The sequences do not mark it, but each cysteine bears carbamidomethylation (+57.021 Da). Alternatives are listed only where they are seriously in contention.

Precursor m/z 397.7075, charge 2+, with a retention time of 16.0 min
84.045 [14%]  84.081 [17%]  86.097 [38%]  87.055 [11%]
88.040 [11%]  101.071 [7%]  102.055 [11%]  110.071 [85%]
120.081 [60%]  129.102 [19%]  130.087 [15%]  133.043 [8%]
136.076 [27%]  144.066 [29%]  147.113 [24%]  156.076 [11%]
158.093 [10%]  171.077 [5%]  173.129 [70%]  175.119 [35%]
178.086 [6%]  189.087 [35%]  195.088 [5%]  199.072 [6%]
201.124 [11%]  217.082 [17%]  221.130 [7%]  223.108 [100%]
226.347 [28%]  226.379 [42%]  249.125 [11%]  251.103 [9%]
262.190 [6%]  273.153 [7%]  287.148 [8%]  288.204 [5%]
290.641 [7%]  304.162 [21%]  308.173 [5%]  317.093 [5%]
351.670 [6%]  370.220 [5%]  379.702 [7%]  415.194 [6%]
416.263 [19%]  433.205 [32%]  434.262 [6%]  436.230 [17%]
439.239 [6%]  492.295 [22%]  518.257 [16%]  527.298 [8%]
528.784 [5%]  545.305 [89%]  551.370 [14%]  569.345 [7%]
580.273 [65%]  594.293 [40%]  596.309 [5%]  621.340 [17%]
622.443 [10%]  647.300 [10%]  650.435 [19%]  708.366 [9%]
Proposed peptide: SLCSSIK [0.25]; or another sequence or form [0.75]
Observed mass: 793.400 Da
Identified fragments: 147.113 is y(1) | 434.262 is y(4) | 594.293 is y(5) | 201.124 is b(2) | 129.102 is y(1)-H2O | 130.087 is y(1)-NH3 | 173.129 is a(2) | 84.081 is Imm-K-NH3 | 86.097 is Imm-L/I | 133.043 is Imm-C(cam)

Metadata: Sample origin: Homo sapiens. Sample details: strain: MCF7; material: cells; extract: pan-14-3-3 immunoprecipitation. Enzyme: trypsin. Measured on Orbitrap Exploris 480 (HCD).